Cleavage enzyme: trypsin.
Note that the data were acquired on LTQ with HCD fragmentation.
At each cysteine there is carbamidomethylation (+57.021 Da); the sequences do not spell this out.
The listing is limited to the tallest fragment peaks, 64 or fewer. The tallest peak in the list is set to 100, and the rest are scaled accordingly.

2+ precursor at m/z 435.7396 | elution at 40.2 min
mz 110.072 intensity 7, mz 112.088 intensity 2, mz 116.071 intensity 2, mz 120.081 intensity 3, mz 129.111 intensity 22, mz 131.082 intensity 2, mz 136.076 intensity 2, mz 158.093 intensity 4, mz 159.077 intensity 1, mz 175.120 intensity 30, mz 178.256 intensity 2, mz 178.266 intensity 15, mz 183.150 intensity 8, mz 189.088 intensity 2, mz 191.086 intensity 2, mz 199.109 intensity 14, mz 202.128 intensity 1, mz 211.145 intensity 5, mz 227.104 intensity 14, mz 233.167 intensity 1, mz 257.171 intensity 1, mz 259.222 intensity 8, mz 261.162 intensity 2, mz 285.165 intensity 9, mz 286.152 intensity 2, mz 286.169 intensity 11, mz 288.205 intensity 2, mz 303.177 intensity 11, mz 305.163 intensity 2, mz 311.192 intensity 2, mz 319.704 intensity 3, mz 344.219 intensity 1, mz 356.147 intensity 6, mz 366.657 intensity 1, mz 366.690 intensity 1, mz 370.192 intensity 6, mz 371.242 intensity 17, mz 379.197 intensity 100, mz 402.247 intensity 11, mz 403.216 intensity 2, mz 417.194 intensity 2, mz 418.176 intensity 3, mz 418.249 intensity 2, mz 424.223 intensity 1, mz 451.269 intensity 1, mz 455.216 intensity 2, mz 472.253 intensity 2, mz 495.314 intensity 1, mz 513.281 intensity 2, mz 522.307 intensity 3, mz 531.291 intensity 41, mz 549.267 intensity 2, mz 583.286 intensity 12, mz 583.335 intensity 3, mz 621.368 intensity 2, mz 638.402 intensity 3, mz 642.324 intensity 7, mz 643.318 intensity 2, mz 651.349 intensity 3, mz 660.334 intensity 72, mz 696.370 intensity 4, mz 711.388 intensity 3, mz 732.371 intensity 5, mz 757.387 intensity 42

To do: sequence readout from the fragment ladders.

Precursor (2+) at m/z 435.7396: neutral mass 869.465 Da.

y series, read from the C-terminus, beginning at water plus a proton (19.018):
y1 175.120: +156.102 = R
y2 303.177: +128.057 = Q
y3 402.247: +99.070 = V
y4 531.291: +129.044 = E
y5 660.334: +129.043 = E
y6 757.387: +97.053 = P
MH+ minus the last y ion: 113.08 = L/I

The peptide assignment is LPEEVQR, for which the calculated mass is 869.461 Da. The masses do not tell L from I, so that choice is not read from the ladders.

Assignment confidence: 0.99
Fragment annotation: y6²⁺ = 379.197; y5 = 660.334; y6 = 757.387; y4 = 531.291; y1 = 175.120; internal-PE-CO = 199.109; internal-PE = 227.104; y3 = 402.247; y2 = 303.177; a2 = 183.150; y5-H2O = 642.324; y6-H2O²⁺ = 370.192; internal-PEE = 356.147; b2 = 211.145; y1-NH3 = 158.093; y4-H2O = 513.281; y2-NH3 = 286.152; internal-PEEV = 455.216; immonium R-NH3 = 112.088